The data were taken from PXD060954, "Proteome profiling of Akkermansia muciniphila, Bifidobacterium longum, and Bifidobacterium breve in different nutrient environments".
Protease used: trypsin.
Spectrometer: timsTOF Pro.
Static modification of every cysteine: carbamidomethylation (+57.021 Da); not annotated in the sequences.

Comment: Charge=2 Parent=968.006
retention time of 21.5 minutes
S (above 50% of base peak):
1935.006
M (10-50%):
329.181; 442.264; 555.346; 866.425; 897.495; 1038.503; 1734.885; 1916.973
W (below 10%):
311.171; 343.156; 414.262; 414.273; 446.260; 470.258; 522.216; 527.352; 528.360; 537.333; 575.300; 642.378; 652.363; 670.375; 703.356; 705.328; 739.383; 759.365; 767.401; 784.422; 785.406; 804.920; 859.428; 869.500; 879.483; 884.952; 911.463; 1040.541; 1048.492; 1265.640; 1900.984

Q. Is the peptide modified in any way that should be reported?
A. No modifications to list.

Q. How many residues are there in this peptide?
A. It has 17 residues.

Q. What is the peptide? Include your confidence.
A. LSQILDNIATYQELADK, probability 0.99

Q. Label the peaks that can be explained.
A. b3-H2O 311.171, b3 329.181, a4 414.273, b4 442.264, y4 446.260, internal QILD 470.258, internal TYQE 522.216, a5 527.352, b5-H2O 537.333, b5 555.346, y5 575.300, a6 642.378, b6-H2O 652.363, b6 670.375, y6 703.356, b7-NH3 767.401, b7 784.422, y15-NH3++ 859.428, y7 866.425, a8 869.500, b8-H2O 879.483, b8 897.495, y16++ 911.463, y9 1038.503, y11 1265.640, y15 1734.885, precursor 1935.006